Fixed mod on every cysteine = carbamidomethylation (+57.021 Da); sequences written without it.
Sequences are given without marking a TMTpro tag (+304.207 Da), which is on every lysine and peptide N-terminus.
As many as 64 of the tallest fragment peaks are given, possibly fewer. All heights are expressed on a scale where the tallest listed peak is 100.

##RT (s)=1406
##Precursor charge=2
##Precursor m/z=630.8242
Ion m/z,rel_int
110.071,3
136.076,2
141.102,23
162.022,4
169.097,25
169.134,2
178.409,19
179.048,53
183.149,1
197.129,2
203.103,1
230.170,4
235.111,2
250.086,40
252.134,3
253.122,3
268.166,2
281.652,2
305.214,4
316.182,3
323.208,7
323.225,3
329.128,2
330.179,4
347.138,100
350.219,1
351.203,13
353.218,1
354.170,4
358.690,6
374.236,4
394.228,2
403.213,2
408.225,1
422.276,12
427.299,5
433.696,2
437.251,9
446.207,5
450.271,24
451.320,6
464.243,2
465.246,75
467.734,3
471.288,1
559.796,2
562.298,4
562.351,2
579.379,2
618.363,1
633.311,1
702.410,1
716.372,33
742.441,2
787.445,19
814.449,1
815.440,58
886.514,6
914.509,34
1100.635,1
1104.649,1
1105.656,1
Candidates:
1. CPPGVVPAC (99%)
Chemical formula: C48[13C]7H90N12[15N]2O15S2 | Share of listed intensity explained: 82% | Bond coverage: 7 of 8 | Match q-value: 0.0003 | Protein's organism: Homo sapiens | Precursor neutral mass: 1259.634 Da | Termini: one end was not made by the enzyme | Order taken from the database: P3-G4
Ion assignments:
| m/z | ion |
|---|---|
| 141.102 | int. PA-CO |
| 169.097 | int. PA |
| 169.134 | int. VP-CO |
| 179.048 | y1 |
| 197.129 | int. VP |
| 250.086 | y2 |
| 252.134 | int. PPG |
| 268.166 | int. VPA |
| 305.214 | tag ion |
| 329.128 | y3-H2O |
| 347.138 | y3 |
| 351.203 | int. PPGV |
| 353.218 | int. PGVV |
| 437.251 | a1 |
| 446.207 | y4 |
| 450.271 | int. PPGVV |
| 465.246 | b1 |
| 562.298 | b2 |
| 716.372 | b4 |
| 787.445 | a5 |
| 815.440 | b5 |
| 886.514 | a6 |
| 914.509 | b6 |

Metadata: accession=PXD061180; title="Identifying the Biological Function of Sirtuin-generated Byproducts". The material is from Homo sapiens. Recorded for this sample: strain: HCT116; material: cell lysate; extract: soluble fraction after 48-58 °C heat gradient; multiplexed treatments: water control, O-acetyl-ADP-ribose, ADP-ribose, nicotinamide, NAD, AMP (1 mM each). Proteins were digested with trypsin. Tandem mass spectra were obtained on Orbitrap Fusion Lumos by means of HCD fragmentation.